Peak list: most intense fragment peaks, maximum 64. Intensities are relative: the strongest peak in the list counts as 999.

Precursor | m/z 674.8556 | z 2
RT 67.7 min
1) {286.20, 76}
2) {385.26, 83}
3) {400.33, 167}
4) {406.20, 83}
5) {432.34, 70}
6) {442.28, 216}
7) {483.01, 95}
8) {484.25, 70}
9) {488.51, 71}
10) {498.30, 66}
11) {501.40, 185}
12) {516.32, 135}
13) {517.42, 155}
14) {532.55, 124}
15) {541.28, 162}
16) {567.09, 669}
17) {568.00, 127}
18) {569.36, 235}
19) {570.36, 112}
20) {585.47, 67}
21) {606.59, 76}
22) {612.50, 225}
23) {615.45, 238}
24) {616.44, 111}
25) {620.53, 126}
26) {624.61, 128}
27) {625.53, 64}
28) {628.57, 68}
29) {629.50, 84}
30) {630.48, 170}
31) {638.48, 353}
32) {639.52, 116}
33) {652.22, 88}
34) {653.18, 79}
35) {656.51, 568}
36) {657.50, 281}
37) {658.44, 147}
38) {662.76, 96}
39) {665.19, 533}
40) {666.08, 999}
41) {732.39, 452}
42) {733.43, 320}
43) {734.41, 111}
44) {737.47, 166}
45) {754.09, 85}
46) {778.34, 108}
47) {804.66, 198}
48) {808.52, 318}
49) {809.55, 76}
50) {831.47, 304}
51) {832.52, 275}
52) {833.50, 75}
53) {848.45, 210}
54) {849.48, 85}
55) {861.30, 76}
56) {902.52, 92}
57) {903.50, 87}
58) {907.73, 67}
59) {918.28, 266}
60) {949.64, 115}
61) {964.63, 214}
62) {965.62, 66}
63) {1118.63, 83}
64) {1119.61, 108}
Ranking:
1. [Formyl]-QEVGVAVHTPQR | 0.90
Mods: formylation on the N-terminus
Molecular formula: C57H93N19O19
Calculated mass: 1347.6895 Da
Precursor error: +5.3 ppm
Share of listed intensity explained: 38%
Cleavages seen: 8 of 11
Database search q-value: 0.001
Protein: Laminin subunit alpha-5 (LAMA5, O15230)
Protein's organism: Homo sapiens
Residues the ladder does not order: Q1-E2, P10-R12
Fragment annotation: b3+ = 385.26; y3+ = 400.33; b4+ = 442.28; y9++ = 483.01; y4+ = 501.40; y10++ = 532.55; b5+ = 541.28; b6+ = 612.50; y5+ = 638.48; y5+ isotope = 639.52; parent-H2O++ = 666.08; y6+ = 737.47; y7+ = 808.52; y7+ isotope = 809.55; b8-NH3+ = 831.47; b8+ = 848.45; b8+ isotope = 849.48; y8+ = 907.73; b9+ = 949.64; y9+ = 964.63; y9+ isotope = 965.62

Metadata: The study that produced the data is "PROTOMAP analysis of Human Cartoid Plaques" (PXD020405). The sample was prepared from Homo sapiens. Sample details: material: carotid atherosclerotic plaque tissue; clinical group: carotid atherosclerosis; method: SDS-PAGE in-gel tryptic digest, label-free LC-MS/MS; fraction: gel band 1. The sample was digested using trypsin. Fragmented by CID. The fragment scans are low resolution (about ±0.5 m/z).